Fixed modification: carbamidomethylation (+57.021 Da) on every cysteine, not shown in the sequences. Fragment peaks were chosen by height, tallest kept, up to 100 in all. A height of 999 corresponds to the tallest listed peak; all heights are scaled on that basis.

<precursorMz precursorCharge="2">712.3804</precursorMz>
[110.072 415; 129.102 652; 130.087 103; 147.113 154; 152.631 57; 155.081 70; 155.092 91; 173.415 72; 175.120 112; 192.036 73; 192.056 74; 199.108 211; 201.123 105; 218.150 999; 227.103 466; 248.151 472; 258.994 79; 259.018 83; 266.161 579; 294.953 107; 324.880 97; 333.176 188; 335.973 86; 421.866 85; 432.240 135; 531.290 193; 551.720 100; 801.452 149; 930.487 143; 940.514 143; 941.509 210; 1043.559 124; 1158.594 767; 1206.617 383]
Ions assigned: y1 (147.113), y2 (218.150), y3 (333.176), y4 (432.240), y7 (801.452), y8 (930.487), y9 (1043.559), y10 (1158.594), b2 (266.161), b10 (1206.617), y1-H2O (129.102), y1-NH3 (130.087), y2-NH3 (201.123), b2-H2O (248.151), imm H (110.072)
Possible peptides:
#1 HKDLQ(deam)QQLVDAK (prob. 85%)
#2 HKDLQQ(deam)QLVDAK (prob. 5%)
#3 HKDLQQQ(deam)LVDAK (prob. 5%)
Calculated monoisotopic mass: 1422.7467 Da
Explained intensity: 69%
From protein: Alpha-taxilin (TXLNA, P40222)
Species: Homo sapiens
Precursor neutral mass: 1422.746 Da

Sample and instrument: Material from Homo sapiens was analysed. The proteins had been digested by trypsin. Note that fragmentation was by HCD.